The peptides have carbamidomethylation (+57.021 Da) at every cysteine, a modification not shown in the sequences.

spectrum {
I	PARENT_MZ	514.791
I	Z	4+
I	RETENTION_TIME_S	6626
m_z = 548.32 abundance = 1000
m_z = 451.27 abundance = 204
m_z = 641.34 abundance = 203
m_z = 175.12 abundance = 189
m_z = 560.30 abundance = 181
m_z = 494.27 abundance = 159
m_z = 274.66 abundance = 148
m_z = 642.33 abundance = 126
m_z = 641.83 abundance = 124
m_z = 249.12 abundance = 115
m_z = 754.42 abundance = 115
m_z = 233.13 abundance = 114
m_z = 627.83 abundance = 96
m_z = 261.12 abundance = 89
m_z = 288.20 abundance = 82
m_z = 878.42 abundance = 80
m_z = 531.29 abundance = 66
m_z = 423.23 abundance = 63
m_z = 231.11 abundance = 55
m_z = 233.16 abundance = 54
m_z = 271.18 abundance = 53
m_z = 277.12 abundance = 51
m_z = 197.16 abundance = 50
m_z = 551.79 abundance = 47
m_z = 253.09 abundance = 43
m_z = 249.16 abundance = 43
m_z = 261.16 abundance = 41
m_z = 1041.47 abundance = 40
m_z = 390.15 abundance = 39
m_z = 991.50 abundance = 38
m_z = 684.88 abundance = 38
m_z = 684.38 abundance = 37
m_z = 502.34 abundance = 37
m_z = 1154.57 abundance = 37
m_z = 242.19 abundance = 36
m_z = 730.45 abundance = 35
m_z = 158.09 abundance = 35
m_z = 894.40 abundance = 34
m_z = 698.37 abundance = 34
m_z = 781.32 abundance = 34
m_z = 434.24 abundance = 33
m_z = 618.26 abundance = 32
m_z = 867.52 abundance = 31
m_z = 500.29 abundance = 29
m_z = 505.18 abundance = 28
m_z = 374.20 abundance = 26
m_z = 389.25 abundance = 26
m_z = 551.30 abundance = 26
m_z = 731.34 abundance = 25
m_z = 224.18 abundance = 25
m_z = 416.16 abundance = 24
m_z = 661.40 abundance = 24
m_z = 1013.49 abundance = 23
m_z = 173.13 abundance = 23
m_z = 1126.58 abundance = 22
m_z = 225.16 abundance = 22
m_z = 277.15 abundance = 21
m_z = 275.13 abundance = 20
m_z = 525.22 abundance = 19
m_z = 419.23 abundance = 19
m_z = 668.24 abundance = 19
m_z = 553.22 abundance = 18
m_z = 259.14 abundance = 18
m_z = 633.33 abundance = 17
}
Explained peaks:
- 158.09: y1-NH3
- 175.12: y1
- 224.18: b2-H2O
- 225.16: b2-NH3
- 233.13: int(PY-CO)
- 233.16: int(LF-CO)
- 242.19: b2
- 249.16: int(YL-CO)
- 253.09: int(DH)
- 261.12: int(PY)
- 261.16: int(LF)
- 271.18: y2-NH3
- 274.66: y4++
- 277.15: int(YL)
- 288.20: y2
- 389.25: b3
- 390.15: int(DHH)
- 416.16: int(HDY)
- 434.24: y3-NH3
- 451.27: y3
- 494.27: b8-NH3++
- 502.34: b4
- 505.18: int(DHHD)
- 531.29: y4-NH3
- 548.32: y4
- 551.30: b9-H2O++
- 551.79: b9-NH3++
- 553.22: int(HHDY)
- 560.30: b9++
- 641.83: b10++
- 642.33: b10++ 13C
- 661.40: y5
- 698.37: b11++
- 730.45: b6
First choice: KLFILDHHDYLIPYLR, probability 99%
Modified residues: none | Molecular formula: C100H150N24O23 | Monoisotopic mass: 2055.1306 Da | Intensity explained: 70% | Cleavages seen: 11 of 15 | Order taken from the database: K1-L2, L5-D6, H7-D9

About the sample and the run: Source species: Glycine max. Sample conditions: material: leaf; setting: growth chamber, vermiculite; time: 28 days after planting. Protein cleavage by trypsin. These spectra were measured on Q Exactive HF.